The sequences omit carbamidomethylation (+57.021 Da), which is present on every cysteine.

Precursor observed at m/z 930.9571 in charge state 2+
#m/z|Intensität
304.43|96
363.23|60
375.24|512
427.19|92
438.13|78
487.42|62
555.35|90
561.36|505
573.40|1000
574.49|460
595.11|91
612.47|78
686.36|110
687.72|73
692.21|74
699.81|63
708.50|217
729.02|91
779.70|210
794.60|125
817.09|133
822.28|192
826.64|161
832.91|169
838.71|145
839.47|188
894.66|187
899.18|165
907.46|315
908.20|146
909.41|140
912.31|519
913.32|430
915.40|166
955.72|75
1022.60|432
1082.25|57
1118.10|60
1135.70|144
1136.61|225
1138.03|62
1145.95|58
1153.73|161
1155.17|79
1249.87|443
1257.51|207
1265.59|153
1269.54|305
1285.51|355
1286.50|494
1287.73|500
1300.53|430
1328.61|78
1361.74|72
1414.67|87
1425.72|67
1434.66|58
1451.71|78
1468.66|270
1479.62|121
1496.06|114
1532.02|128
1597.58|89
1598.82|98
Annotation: {"304.43": "y(2)+ +ER", "375.24": "y(3)+ +A", "561.36": "y(5)+ +SV", "708.50": "y(6)+ +F", "779.70": "y(7)+ +A", "907.46": "y(8)+ +Q", "1022.60": "y(9)+ +D", "1135.70": "y(10)+ +L", "1249.87": "y(11)+ +N", "612.47": "b(5)+", "839.47": "b(7)+ +NL", "1153.73": "b(10)+ +DQA", "1300.53": "b(11)+ +F", "1361.74": "y(12)-NH3+", "794.60": "y(14)-H2O++", "822.28": "b(7)-NH3+", "1136.61": "b(10)-NH3+", "1468.66": "b(13)-H2O+"}
Top hit: [+26.0157]-QTNLENLDQAFSVAER
Posterior probability: 80%
Observed mass: 1859.900 Da

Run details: The specimen is from Homo sapiens. Experimental condition: strain: MCF-7; material: cells; extract: immunoprecipitate, in-gel trypsin digest. The digesting enzyme was trypsin. Fragment masses are of low resolution, good to about 0.5 m/z.